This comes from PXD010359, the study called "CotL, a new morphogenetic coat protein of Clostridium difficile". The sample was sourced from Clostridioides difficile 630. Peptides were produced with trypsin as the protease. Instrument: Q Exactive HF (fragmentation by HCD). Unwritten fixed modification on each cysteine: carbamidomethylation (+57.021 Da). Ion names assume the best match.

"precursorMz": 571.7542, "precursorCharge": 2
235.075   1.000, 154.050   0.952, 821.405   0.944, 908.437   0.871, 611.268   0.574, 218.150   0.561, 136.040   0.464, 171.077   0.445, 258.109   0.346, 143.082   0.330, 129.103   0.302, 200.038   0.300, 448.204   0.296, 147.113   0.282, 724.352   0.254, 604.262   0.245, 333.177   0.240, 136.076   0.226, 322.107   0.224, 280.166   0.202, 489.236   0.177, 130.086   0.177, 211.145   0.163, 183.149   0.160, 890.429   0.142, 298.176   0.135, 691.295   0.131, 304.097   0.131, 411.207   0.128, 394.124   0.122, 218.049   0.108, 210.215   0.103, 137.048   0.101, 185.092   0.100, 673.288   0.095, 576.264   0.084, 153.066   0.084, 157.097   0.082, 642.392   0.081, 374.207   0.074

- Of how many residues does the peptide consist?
  10 residues in total.

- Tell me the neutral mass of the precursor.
  From (m/z − 1.00728) × 2 we get 1141.494 Da.

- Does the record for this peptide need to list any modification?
  Yes - oxidation on M2.

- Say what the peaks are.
  129.103,y1-H2O
130.086,y1-NH3
136.076,Y immonium
147.113,y1
157.097,int SP-CO
171.077,b2-CH4SO
183.149,int PL-CO
185.092,int SP
211.145,int PL
218.150,y2
235.075,b2
258.109,b3-CH4SO
280.166,int SPL-H2O
298.176,int SPL
304.097,b3-H2O
322.107,b3
333.177,y3
374.207,int PLY
394.124,int YDD
411.207,y7²⁺
448.204,y4
489.236,int PLYD
604.262,int PLYDD
611.268,y5
724.352,y6
821.405,y7
890.429,y8-H2O
908.437,y8

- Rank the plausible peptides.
    SM[+15.9949]SPLYDDAK | 0.99

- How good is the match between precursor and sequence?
  Compared with the calculated m/z (571.7553), the error amounts to -2.0 ppm.

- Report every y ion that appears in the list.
  y1, y2, y3, y4, y5, y6, y7 and y8.